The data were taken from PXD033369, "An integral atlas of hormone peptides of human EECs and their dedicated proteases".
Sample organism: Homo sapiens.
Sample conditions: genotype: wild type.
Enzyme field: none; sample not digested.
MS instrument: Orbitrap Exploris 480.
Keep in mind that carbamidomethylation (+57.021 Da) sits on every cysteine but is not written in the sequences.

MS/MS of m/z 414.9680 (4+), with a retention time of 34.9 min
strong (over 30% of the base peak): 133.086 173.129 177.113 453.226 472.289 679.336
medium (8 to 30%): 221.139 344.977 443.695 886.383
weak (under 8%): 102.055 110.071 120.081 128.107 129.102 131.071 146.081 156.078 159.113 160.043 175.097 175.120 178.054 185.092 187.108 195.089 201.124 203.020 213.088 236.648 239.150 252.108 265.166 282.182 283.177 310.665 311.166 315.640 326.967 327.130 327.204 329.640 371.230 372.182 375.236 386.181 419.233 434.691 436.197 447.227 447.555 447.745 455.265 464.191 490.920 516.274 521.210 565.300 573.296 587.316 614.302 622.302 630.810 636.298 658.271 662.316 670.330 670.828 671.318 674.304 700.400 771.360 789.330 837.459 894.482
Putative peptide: VSIPDNHGHIDPSLR, probability 99%
Mods: none
Chemical formula: C71H113N23O23
Precursor error: +3.0 ppm
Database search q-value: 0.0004
Protein match: Retinoic acid receptor responder protein 1 (RARRES1, P49788)
Peaks accounted for:
679.336	y12²⁺
453.226	y12³⁺
472.289	y4
630.810	y11²⁺
159.113	a2
573.296	y10²⁺
587.316	y5
658.271	internal PDNHGH
187.108	b2
670.828	y12-NH3²⁺
894.482	y8
490.920	y13³⁺
110.071	imm H
175.120	y1
700.400	y6
236.648	y4²⁺
837.459	y7
516.274	y9²⁺
447.745	y8²⁺
375.236	y3
464.191	internal PDNH
282.182	b3-H2O
521.210	internal PDNHG
622.302	y11-NH3²⁺
327.130	internal PDN
455.265	y4-NH3
670.330	y12-H2O²⁺
419.233	y7²⁺